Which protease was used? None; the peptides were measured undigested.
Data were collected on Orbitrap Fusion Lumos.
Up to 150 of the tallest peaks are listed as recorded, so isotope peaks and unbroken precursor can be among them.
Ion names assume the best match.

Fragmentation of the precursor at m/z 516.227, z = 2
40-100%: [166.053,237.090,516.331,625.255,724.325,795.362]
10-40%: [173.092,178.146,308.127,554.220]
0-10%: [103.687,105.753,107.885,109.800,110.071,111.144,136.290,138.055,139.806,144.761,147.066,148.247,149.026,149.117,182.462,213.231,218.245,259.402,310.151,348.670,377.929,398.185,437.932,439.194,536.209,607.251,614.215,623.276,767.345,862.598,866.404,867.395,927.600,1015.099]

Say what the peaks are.
y1 +M(+15.99): 166.053
y2 +A: 237.090
y3 +A: 308.127
b2 +AT: 173.092
b3 +H: 310.151
b4 +E: 439.194
b5 +D: 554.220
b6 +A: 625.255
b7 +V: 724.325
b8 +A: 795.362
b8²⁺: 398.185
b9 +A: 866.404
b5-H2O: 536.209
b6-H2O: 607.251
imm. H: 110.071

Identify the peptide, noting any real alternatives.
ATHEDAVAAM(+15.99) - 99%

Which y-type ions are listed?
y1, y2 and y3.

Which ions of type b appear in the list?
b2, b3, b4, b5, b6, b7, b8 and b9.

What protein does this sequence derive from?
Heterogeneous nuclear ribonucleoprotein H (HNRNPH1, P31943), residues 336 to 345; it is shared, with other genes numbering 1.

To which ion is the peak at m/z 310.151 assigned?
It is b3 at m/z 310.151: the first 3 residues (ATH), charge 1+.